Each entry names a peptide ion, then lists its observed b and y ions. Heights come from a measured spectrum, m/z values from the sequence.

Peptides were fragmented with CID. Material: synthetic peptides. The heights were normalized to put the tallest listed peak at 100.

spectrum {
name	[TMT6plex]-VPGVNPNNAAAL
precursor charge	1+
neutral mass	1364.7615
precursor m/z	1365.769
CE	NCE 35
              Mass Relative intensity         Annotation
========================================================
           483.313                  1                 b3
           582.381                  7                 b4
           670.352                  8                 y7
           696.424                 19                 b5
           784.395                  3                 y8
           793.477                  1                 b6
           907.520                  5                 b7
          1021.563                 11                 b8
          1037.537                100                y11
          1092.600                 19                 b9
          1163.637                 28                b10
          1234.674                 36                b11
}

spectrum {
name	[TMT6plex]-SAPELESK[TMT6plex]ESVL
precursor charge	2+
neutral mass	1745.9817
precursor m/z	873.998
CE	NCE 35
              Mass Relative intensity         Annotation
========================================================
           317.202                 12                 b1
           388.239                 22                 b2
           614.335                 20                 b4
           650.879                 15               b8²⁺
           680.382                  9              y10²⁺
           715.401                 70               b9²⁺
           727.419                  9                 b5
           758.917                 78              b10²⁺
           804.503                  6                 y5
           808.451                100              b11²⁺
           856.461                 34                 b6
           891.535                 28                 y6
           943.493                  4                 b7
          1020.577                 11                 y7
          1133.661                 16                 y8
          1262.704                  2                 y9
          1359.757                 53                y10
          1429.794                  2                 b9
          1430.794                 10                y11
          1516.826                  2                b10
}

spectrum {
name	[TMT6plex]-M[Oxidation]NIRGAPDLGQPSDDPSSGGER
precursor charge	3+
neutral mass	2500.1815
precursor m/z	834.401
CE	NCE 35
              Mass Relative intensity         Annotation
========================================================
           550.790                 26               b8²⁺
           552.234                  5              y11²⁺
           689.321                100                 y7
           699.872                 12              b11²⁺
           804.348                 14                 y8
           807.356                 12              y16²⁺
           817.455                 12                 b5
           849.428                 12              b14²⁺
           906.941                 55              b15²⁺
          1006.407                  2                y10
          1100.572                  2                 b8
          1103.460                 14                y11
          1164.042                  5              b21²⁺
          1398.736                  2                b11
          1401.624                 12                y14
}

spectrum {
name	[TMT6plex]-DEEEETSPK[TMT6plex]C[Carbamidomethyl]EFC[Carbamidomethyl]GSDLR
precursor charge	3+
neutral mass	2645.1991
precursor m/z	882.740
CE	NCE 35
              Mass Relative intensity         Annotation
========================================================
           288.203                 31                 y2
           345.197                  5                 b1
           474.240                  5                 b2
           547.283                  1                 y5
           603.282                  7                 b3
           707.314                  2                 y6
           732.325                  9                 b4
           750.860                  1              y10²⁺
           752.383                  8               b9²⁺
           799.387                 19              y11²⁺
           832.398                  8              b10²⁺
           842.903                  5              y12²⁺
           854.383                  8                 y7
           861.368                 25                 b5
           893.427                  6              y13²⁺
           896.919                 10              b11²⁺
           957.948                  5              y14²⁺
           962.415                  6                 b6
           970.453                  5              b12²⁺
           983.425                  2                 y8
          1022.469                  4              y15²⁺
          1049.447                  8                 b7
          1050.469                 10              b13²⁺
          1078.979                  2              b14²⁺
          1086.991                  3              y16²⁺
          1122.495                  1              b15²⁺
          1143.456                  6                 y9
          1151.512                  4              y17²⁺
          1180.009                100              b16²⁺
          1236.551                 11              b17²⁺
          1503.758                  1                 b9
          1597.766                  1                y11
}

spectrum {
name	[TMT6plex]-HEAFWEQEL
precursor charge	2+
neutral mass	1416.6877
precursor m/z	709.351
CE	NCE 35
              Mass Relative intensity         Annotation
========================================================
           367.229                  2                 b1
           389.203                  2                 y3
           450.732                  4               b5²⁺
           496.272                  3                 b2
           515.253                 15               b6²⁺
           518.246                  1                 y4
           567.309                  9                 b3
           579.282                 43               b7²⁺
           643.804                100               b8²⁺
           714.377                 16                 b4
           851.393                  2                 y6
           900.457                 21                 b5
          1029.499                 21                 b6
          1157.558                  7                 b7
}

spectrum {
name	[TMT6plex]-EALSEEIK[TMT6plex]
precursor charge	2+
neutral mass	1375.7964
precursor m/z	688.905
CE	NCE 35
              Mass Relative intensity         Annotation
========================================================
           359.213                 62                 b1
           376.276                 82                 y1
           430.250                 77                 b2
           474.284                  1               y6²⁺
           489.360                 76                 y2
           543.334                 61                 b3
           618.402                 61                 y3
           630.366                 41                 b4
           747.445                 44                 y4
           759.409                 64                 b5
           834.477                100                 y5
           888.451                100                 b6
           947.561                 58                 y6
          1001.535                 56                 b7
          1018.598                 74                 y7
}

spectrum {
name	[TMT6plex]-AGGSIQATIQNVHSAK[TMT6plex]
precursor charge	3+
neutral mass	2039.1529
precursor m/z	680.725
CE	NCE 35
              Mass Relative intensity         Annotation
========================================================
           301.207                  3                 b1
           336.206                 16               y4²⁺
           358.229                  3                 b2
           376.276                 50                 y1
           385.740                  4               y5²⁺
           415.250                  3                 b3
           442.761                 12               y6²⁺
           447.313                 49                 y2
           502.282                 18                 b4
           506.790                 32               y7²⁺
           534.345                100                 y3
           563.333                 10               y8²⁺
           613.856                  8               y9²⁺
           615.366                 29                 b5
           649.375                 14              y10²⁺
           713.404                  2              y11²⁺
           743.425                 27                 b6
           753.915                 60              b13²⁺
           769.946                  2              y12²⁺
           770.472                 20                 y5
           797.431                 48              b14²⁺
           813.462                  4              y13²⁺
           814.462                 25                 b7
           832.950                 28              b15²⁺
           841.973                  4              y14²⁺
           870.484                  7              y15²⁺
           884.515                 22                 y6
           915.510                 31                 b8
          1012.574                 14                 y7
          1028.594                 29                 b9
          1125.658                  3                 y8
          1156.652                 11                b10
          1226.705                  2                 y9
          1270.695                  8                b11
          1369.764                 21                b12
}